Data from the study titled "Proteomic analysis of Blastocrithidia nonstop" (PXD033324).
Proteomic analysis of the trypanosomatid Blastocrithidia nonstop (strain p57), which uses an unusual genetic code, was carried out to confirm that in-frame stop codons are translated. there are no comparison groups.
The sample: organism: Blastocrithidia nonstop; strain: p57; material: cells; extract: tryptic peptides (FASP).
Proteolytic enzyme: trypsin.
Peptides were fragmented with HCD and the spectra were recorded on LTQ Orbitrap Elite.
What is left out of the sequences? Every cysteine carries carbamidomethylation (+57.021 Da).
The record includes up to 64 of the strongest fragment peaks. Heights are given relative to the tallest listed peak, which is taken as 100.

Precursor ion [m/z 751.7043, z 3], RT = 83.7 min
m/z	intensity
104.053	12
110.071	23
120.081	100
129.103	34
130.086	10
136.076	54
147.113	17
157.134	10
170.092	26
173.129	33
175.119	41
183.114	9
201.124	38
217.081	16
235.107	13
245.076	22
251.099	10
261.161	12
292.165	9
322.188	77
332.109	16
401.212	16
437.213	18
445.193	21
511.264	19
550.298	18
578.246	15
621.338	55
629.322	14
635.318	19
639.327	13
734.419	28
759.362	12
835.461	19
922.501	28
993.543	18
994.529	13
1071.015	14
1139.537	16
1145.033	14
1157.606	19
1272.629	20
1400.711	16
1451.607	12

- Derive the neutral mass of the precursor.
  Using (m/z − 1.00728) × 3, the mass is 2252.091 Da.

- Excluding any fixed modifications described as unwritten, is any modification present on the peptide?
  No, none.

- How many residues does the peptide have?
  19 residues in total.

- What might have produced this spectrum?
  #1 LSEDVFYKDYASTIAIDFR (confident)

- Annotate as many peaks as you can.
  y1 (175.12) | y2 (322.19) | y3 (437.21) | y4 (550.30) | y5 (621.34) | y6 (734.42) | y7 (835.46) | y8 (922.50) | y9 (993.54) | b2 (201.12) | b4 (445.19) | b2-H2O (183.11) | a2 (173.13) | int SE (217.08) | int YA (235.11) | int ED (245.08) | int YK (292.17) | int SED (332.11) | imm F (120.08) | imm Y (136.08)

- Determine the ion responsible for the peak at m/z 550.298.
  m/z 550.298, ion y4, the last 4 residues (IDFR), charge 1+.

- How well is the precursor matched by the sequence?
  -4.0 ppm, based on a calculated m/z of 751.7073.